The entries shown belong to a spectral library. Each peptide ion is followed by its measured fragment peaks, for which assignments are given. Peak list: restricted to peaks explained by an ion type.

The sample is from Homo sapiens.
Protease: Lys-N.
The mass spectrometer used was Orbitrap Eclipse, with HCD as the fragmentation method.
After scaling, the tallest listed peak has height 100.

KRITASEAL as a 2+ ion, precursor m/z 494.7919
857.48/53 = b8+
829.49/28 = a8+
786.44/100 = b7+
769.42/7 = b7-NH3+
768.44/7 = b7-H2O+
758.45/25 = a7+
657.40/18 = b6+
640.38/5 = b6-NH3+
639.39/13 = b6-H2O+
570.37/22 = b5+
542.38/8 = a5+
499.34/5 = b4+
429.24/35 = b8++
420.24/13 = b8-H2O++
393.73/26 = b7++
384.72/12 = b7-H2O++
329.21/6 = b6++
288.12/8 = internal ASE
270.11/6 = internal ASE-H2O
217.08/10 = internal SE
203.14/34 = y2+
201.09/5 = internal EA
199.07/5 = internal SE-H2O
173.09/6 = internal TA
159.08/12 = internal AS
132.10/56 = y1+
Assignment confidence: 0.99

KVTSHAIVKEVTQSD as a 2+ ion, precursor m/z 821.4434
1293.75/26 = b12+
1226.63/21 = y11+
1192.71/73 = b11+
1093.65/32 = b10+
1089.58/50 = y10+
1075.63/42 = b10-H2O+
964.59/35 = b9+
836.49/100 = b8+
812.44/41 = precursor-H2O++
806.39/47 = y7+
754.92/45 = b14++
745.93/20 = b14-H2O++
737.43/84 = b7+
711.41/61 = b13++
707.85/24 = y13++
702.40/23 = b13-H2O++
647.38/27 = b12++
638.37/22 = b12-H2O++
624.35/52 = b6+
596.86/21 = b11++
553.31/37 = b5+
547.32/31 = b10++
450.18/23 = y4+
433.16/21 = y4-NH3+
397.18/27 = internal TSHA
349.13/26 = y3+
331.12/21 = y3-H2O+
230.11/67 = internal TQ
228.17/22 = b2+
134.04/18 = y1+
Assignment confidence: 0.99